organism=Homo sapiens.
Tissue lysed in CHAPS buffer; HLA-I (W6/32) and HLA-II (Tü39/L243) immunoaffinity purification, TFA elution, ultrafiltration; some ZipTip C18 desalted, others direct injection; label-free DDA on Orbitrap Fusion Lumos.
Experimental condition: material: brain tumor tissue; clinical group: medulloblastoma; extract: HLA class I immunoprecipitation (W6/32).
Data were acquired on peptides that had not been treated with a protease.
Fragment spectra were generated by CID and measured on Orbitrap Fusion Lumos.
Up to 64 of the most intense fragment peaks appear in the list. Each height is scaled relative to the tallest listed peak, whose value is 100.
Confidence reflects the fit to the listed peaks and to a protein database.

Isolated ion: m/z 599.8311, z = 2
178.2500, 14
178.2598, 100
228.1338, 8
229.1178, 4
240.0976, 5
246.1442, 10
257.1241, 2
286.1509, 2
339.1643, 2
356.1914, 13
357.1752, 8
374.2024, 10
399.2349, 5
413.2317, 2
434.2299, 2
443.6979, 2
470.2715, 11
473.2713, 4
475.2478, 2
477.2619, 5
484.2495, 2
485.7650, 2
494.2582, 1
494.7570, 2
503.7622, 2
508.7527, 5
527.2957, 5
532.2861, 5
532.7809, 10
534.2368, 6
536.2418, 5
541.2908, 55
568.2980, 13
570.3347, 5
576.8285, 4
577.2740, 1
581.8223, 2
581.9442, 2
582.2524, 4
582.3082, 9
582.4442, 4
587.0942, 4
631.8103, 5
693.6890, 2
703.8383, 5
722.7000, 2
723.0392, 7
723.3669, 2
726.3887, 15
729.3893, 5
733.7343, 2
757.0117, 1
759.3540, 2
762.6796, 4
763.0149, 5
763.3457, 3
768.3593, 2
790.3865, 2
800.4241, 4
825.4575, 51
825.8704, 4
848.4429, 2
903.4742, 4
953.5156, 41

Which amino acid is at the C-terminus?
Valine (V).

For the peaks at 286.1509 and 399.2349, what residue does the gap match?
Gap of 113.0840 observed, consistent with residue mass 113.0841 for leucine or isoleucine (L/I).

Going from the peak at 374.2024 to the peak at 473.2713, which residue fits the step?
The residue mass of valine (V) is 99.0684, which matches the gap of 99.0689.

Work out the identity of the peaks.
246.1442: y2 +QV
374.2024: y3 +Q
473.2713: y4 +V
729.3893: y6 +QQ
800.4241: y7 +A
286.1509: b2 +RE
399.2349: b3 +L
470.2715: b4 +A
726.3887: b6 +QQ
825.4575: b7 +V
413.2317: b7++
953.5156: b8 +Q
477.2619: b8++
541.2908: b9++ +Q
228.1338: y2-H2O
229.1178: y2-NH3
356.1914: y3-H2O
357.1752: y3-NH3
532.2861: b9-H2O++
532.7809: b9-NH3++
257.1241: int(QQ)
484.2495: int(QQVQ)

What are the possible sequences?
RELAQQVQQV
Estimated probability: 0.99